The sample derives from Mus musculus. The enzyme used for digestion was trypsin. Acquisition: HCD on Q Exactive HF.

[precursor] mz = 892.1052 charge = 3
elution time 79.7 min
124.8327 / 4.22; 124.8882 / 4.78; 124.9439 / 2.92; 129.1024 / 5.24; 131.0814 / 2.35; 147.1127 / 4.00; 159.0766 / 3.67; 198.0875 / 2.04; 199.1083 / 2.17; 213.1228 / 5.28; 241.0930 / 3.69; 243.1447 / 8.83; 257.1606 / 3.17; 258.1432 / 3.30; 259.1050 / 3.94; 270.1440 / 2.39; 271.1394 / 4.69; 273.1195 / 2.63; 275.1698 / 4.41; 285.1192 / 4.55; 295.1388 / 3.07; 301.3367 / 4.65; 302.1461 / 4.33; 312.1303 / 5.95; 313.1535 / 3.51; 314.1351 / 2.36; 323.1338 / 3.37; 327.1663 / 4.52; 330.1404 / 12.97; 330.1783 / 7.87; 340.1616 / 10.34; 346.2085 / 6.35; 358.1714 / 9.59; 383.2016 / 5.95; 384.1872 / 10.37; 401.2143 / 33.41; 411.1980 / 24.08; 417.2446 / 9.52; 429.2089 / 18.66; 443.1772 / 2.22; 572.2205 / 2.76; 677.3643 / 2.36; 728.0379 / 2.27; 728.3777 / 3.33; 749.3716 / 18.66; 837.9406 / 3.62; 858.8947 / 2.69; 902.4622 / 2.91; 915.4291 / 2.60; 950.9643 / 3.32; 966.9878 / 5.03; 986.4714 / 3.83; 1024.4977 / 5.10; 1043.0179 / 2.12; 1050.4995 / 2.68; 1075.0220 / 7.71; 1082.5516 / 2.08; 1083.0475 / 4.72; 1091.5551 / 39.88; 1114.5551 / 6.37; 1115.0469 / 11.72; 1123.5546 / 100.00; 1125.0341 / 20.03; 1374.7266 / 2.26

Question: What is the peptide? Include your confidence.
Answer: ASGGGVPTDEEQATGLEREIM(+15.99)IAAQK
ID confidence: firm, 99%

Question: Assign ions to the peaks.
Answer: y1 (147.1127); y2 (275.1698); y3 (346.2085); y4 (417.2446); y6 (677.3643); y12 (1374.7266); y15 2+ (837.9406); y16 2+ (902.4622); y17 2+ (966.9878); y18 2+ (1024.4977); y19 2+ (1075.0220); y20 2+ (1123.5546); b2 (159.0766); b4 (273.1195); b5 (330.1404); b6 (429.2089); y1-H2O (129.1024); y2-H2O (257.1606); y2-NH3 (258.1432); y20-CH4SO 2+ (1091.5551); y20-H2O 2+ (1114.5551); y20-NH3 2+ (1115.0469); b3-H2O (198.0875); b5-H2O (312.1303); b6-H2O (411.1980); a2 (131.0814); a5 (302.1461); a6 (401.2143); internal PT (199.1083); internal SGGG (259.1050); internal AAQ (271.1394); internal PTD (314.1351); internal QATG (358.1714); internal PTDE (443.1772); internal PTDEE (572.2205)

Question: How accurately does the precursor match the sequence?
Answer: The calculated value is m/z 892.1045, and the resulting error is +0.8 ppm.

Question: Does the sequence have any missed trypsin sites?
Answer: 1, located after R18.

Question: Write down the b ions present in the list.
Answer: b2, b4, b5 and b6.

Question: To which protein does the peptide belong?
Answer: Cytochrome c oxidase subunit 5B, mitochondrial (Cox5b, P19536), residues 31 to 56; the same sequence is also encoded elsewhere (other genes: 1).